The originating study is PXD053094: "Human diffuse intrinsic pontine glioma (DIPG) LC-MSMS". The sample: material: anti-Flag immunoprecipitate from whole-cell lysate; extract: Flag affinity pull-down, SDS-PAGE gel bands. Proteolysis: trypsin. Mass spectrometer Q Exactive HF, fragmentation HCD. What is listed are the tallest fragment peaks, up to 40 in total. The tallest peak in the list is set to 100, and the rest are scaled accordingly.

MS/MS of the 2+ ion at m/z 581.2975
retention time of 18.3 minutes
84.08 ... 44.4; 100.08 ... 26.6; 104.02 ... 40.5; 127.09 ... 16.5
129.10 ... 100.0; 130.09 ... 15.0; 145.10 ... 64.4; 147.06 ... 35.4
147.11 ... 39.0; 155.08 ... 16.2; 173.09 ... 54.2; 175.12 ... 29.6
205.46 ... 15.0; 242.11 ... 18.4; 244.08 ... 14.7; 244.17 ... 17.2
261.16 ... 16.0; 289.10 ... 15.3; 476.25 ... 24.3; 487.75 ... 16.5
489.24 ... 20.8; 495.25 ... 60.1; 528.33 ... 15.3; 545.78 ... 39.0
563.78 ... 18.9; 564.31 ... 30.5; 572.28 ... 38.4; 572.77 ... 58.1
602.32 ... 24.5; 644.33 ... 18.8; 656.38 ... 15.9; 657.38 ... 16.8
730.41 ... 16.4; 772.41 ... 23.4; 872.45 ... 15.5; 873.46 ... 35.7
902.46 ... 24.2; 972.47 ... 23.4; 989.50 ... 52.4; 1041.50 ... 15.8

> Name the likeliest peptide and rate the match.
ATSGDKLNNNK - firm

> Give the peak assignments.
imm(K-NH3) at 84.08 | y(1)-H2O at 129.10 | y(1)-NH3 at 130.09 | a(2) at 145.10 | y(1) at 147.11 | b(2)-H2O at 155.08 | b(2) at 173.09 | b(3)-H2O at 242.11 | y(2) at 261.16 | y(4) at 489.24 | y(9)^2 at 495.25 | y(10)^2 at 545.78 | parent-H2O^2 at 572.28 | parent-NH3^2 at 572.77 | y(5) at 602.32 | y(6) at 730.41 | y(8) at 902.46 | y(9)-NH3 at 972.47 | y(9) at 989.50

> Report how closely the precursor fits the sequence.
The theoretical m/z is 581.2966, which gives an error of +1.6 ppm.

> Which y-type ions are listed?
y1, y2, y4, y5, y6, y8, y9 and y10.

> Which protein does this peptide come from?
Disintegrin and metalloproteinase domain-containing protein 10 (ADAM10, O14672), residues 421 to 431.

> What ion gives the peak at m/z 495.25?
Identity of m/z 495.25: y(9)^2 - the last 9 residues (SGDKLNNNK), charge 2+.